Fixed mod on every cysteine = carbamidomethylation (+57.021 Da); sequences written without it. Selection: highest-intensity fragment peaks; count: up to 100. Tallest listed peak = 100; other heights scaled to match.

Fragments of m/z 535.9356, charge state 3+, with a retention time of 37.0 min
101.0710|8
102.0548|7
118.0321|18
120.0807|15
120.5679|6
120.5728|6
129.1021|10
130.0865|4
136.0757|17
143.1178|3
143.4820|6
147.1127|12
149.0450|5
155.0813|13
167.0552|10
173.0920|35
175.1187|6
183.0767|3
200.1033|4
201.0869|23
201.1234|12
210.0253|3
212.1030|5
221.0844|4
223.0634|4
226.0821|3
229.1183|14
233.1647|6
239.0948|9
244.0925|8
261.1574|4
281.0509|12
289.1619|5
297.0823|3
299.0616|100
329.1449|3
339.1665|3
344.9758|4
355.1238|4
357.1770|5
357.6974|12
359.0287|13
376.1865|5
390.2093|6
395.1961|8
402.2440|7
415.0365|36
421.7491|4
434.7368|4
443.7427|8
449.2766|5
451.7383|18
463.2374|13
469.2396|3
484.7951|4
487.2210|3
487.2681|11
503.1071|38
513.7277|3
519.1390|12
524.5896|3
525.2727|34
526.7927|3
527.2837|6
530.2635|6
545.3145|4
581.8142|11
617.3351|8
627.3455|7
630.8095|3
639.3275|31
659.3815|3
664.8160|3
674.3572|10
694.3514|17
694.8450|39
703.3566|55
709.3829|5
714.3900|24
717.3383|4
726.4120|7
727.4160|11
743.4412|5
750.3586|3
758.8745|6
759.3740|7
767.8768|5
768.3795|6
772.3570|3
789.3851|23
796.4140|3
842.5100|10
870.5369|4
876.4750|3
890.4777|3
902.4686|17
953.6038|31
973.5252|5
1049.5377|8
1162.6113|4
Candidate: AEQDLFIDEARGNK (0.99)
Chemical formula: C68H108N20O25
Calculated monoisotopic mass: 1604.7794 Da
Precursor error: +3.4 ppm
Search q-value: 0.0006
From protein: Condensin complex subunit dpy-26 (dpy-26, G5EGE9)
Location: 871-884
Observed mass: 1604.785 Da
Order taken from the database: A10-G12
Ion assignments:
Imm-Q	101.07
Imm-E	102.05
Imm-F	120.08
y1-H2O	129.10
y1-NH3	130.09
y1	147.11
a2	173.09
b2-H2O	183.08
b2	201.09
y2	261.16
b3	329.14
internal QDL	357.18
internal DLF	376.19
y7^2	395.20
y8^2	451.74
y12^3	469.24
y9^2	525.27
parent-NH3^3	530.26
y5	545.31
y10^2	581.81
y11-NH3^2	630.81
y11^2	639.33
y6	674.36
y12-H2O^2	694.35
y12-NH3^2	694.85
y12^2	703.36
y13-H2O^2	758.87
y13-H2O^2 M+1	759.37
y13^2	767.88
y13^2 M+1	768.38
y7-NH3	772.36
y7	789.39
y8	902.47
y9	1049.54
y10	1162.61

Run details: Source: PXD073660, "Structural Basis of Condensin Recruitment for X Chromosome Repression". This one is from Caenorhabditis elegans. Experimental condition: treatment: BS3 cross-linking; dose: 0.5 mM BS3; extract: in-gel trypsin digest of cross-linked bands. Proteins were proteolysed with trypsin. Instrument used: Orbitrap Ascend.